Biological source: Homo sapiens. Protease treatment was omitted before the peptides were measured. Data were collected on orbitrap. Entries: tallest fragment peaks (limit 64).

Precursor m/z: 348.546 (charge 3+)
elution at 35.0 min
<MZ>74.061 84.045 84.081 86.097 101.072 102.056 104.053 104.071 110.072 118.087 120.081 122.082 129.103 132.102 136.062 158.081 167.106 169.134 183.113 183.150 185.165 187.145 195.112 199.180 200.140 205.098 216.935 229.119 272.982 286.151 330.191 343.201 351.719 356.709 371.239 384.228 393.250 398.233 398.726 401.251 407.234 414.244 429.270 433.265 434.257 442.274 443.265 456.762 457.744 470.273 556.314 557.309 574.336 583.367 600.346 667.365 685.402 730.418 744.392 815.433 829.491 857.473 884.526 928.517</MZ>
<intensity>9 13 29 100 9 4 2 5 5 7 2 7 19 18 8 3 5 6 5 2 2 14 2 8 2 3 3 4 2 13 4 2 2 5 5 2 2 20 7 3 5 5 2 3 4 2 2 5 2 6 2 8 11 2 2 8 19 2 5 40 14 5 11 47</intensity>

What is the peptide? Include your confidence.
RELASKQVI
P(correct): 99%
Lower-ranked matches: none close

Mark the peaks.
imm(E-H2O) (84.05); imm(K-NH3) (84.08); imm(L/I) (86.10); imm(Q) (101.07); imm(E) (102.06); y1 (132.10); b2 (286.15); b6^2 (343.20); a3 (371.24); b7-H2O^2 (398.23); b7-NH3^2 (398.73); b7^2 (407.23); int SKQV (443.27); b8^2 (456.76); b4 (470.27); b5 (557.31); b6 (685.40)

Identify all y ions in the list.
y1.

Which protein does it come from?
Zinc finger protein with KRAB and SCAN domains 8 (ZKSCAN8, Q15776), residues 267 to 275.

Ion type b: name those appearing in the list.
b2, b4, b5, b6, b7 and b8.